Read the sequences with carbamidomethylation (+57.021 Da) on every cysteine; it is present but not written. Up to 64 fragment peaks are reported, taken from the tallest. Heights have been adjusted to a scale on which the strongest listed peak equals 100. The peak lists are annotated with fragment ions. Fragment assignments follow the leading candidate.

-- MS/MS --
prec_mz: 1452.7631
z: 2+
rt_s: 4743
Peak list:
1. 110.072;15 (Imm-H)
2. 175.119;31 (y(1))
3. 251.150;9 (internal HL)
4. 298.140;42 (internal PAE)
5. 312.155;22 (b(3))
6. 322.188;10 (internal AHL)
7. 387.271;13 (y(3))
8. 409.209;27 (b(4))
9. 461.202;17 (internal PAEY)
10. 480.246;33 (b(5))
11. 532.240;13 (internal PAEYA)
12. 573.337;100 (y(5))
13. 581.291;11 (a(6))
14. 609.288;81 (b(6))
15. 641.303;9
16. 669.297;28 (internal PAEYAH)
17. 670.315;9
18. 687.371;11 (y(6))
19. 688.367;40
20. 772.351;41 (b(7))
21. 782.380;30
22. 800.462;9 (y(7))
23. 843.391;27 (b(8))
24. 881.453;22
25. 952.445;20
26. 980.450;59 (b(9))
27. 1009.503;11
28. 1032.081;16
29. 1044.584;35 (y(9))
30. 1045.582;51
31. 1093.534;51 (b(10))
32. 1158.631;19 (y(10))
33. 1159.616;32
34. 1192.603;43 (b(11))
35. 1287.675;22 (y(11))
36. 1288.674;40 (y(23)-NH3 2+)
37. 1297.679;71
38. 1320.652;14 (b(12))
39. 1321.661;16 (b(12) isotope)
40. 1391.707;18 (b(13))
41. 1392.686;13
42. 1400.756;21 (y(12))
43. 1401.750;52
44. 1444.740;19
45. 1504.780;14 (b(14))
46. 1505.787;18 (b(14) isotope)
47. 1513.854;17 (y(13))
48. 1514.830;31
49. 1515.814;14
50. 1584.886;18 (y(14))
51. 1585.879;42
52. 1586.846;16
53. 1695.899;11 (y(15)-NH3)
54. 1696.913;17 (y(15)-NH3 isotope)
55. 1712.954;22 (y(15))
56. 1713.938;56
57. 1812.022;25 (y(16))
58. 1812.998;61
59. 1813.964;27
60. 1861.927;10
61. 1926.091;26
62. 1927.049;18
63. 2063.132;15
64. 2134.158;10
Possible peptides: {"[+26.0157]-LGDPAEYAHLVQAIIENPFLNGEVIR": "90%"}
Share of listed intensity explained: 59% | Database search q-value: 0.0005 | Taxon: Homo sapiens | Measured neutral mass: 2903.512 Da

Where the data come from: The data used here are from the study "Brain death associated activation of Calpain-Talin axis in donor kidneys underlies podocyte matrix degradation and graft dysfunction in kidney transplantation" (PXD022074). Species sampled: Homo sapiens. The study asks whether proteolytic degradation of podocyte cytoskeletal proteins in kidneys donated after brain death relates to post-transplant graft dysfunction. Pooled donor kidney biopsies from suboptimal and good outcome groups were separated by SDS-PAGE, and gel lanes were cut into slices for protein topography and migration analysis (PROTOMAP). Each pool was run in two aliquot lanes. Sample details: run type: fraction series; material: kidney cortex biopsy, pooled; fraction: gel slice 19. Cleaved with trypsin. Data were collected on Q Exactive HF.